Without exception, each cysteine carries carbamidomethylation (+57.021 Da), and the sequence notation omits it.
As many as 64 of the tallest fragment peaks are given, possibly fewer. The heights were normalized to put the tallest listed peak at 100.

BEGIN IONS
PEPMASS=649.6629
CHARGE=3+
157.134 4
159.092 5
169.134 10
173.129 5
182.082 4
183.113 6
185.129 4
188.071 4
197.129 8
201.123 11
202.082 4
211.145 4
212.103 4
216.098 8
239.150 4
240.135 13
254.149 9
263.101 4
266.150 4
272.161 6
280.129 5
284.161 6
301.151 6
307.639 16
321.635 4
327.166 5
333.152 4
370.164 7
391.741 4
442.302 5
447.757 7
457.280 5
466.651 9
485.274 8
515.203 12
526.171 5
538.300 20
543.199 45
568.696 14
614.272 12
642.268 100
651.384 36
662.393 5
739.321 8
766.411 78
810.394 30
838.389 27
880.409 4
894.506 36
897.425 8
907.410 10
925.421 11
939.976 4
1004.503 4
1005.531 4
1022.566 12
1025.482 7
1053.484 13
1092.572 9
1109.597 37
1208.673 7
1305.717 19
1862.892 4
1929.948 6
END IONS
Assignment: CRN[-17.0265]EVPVSQKDISRLY, 70%
Fragment matches: 182.082 y1, 538.300 y4, 651.384 y5, 766.411 y6, 894.506 y7, 447.757 y7 2+, 1022.566 y8, 1109.597 y9, 1208.673 y10, 1305.717 y11, 543.199 b4, 642.268 b5, 321.635 b5 2+, 739.321 b6, 370.164 b6 2+, 838.389 b7, 925.421 b8, 1053.484 b9, 1005.531 y8-NH3, 1092.572 y9-NH3, 526.171 b4-NH3, 263.101 b4-H2O 2+, 907.410 b8-H2O, 515.203 a4, 614.272 a5, 810.394 a7, 897.425 a8, 1025.482 a9, 169.134 int VP-CO, 173.129 int IS-CO, 183.113 int IS-H2O, 197.129 int VP, 201.123 int IS, 216.098 int SQ, 266.150 int PVS-H2O, 284.161 int PVS, 485.274 int QKDI

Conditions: Species: Caenorhabditis elegans. Sample conditions: strain: syp-4::ha(ie29); gfp::cosa-1(meIs8); genotype: HA-tagged SYP-4, GFP-tagged COSA-1; material: meiotic nuclei from germline; time: young adult (48 hours after L1); medium: peptone-enriched nematode growth medium with E. coli OP50; treatment: bait: anti-HA antibody (SYP-4::HA); extract: anti-HA immunoprecipitation, in-gel digestion. Proteins were subjected to digestion with chymotrypsin.